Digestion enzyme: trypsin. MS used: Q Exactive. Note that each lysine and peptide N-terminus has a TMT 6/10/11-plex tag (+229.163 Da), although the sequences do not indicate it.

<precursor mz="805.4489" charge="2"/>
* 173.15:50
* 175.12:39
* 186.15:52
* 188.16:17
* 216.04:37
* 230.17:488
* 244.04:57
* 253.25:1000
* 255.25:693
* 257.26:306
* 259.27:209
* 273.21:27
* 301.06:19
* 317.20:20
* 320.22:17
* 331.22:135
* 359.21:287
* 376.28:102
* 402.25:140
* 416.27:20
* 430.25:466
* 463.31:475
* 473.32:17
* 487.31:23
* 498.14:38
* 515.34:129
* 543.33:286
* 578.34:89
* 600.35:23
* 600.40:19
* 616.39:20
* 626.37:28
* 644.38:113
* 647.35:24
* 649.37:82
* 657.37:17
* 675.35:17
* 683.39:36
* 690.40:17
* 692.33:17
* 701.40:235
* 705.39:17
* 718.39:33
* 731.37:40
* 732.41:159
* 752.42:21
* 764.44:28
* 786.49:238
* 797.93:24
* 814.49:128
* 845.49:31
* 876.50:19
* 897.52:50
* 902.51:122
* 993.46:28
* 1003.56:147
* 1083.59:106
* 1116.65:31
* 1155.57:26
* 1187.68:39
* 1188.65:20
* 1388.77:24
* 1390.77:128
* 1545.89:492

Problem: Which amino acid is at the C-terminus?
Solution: Lysine, symbol K.

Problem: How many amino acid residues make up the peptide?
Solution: 11 residues long.

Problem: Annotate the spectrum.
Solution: 230.17 -> whole tag, 463.31 -> y2, 430.25 -> b2, 359.21 -> b1, 543.33 -> b3, 786.49 -> a6, 701.40 -> b5, 732.41 -> y5-CH4SO, 1003.56 -> y8-CH4SO, 402.25 -> a2, 331.22 -> a1, 515.34 -> a3, 814.49 -> b6, 902.51 -> y7-CH4SO, 644.38 -> b4, 1083.59 -> b9-CH4SO, 376.28 -> y1, 578.34 -> y3, 649.37 -> y4, 897.52 -> b7-CH4SO, 1187.68 -> y10-CH4SO, 683.39 -> b5-H2O, 1116.65 -> y9-CH4SO, 845.49 -> y6-CH4SO, 626.37 -> b4-H2O, 616.39 -> a4

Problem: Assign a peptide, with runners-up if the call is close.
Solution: EAITGIM[+15.9949]ADSK (prob. 0.99)

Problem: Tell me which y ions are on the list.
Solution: y1, y2, y3 and y4.

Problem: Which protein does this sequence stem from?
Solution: Ribosomal protein (KIW84_057210, A0A9D5AKQ6, Pisum sativum), residues 78 to 88.

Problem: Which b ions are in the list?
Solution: b1, b2, b3, b4, b5 and b6.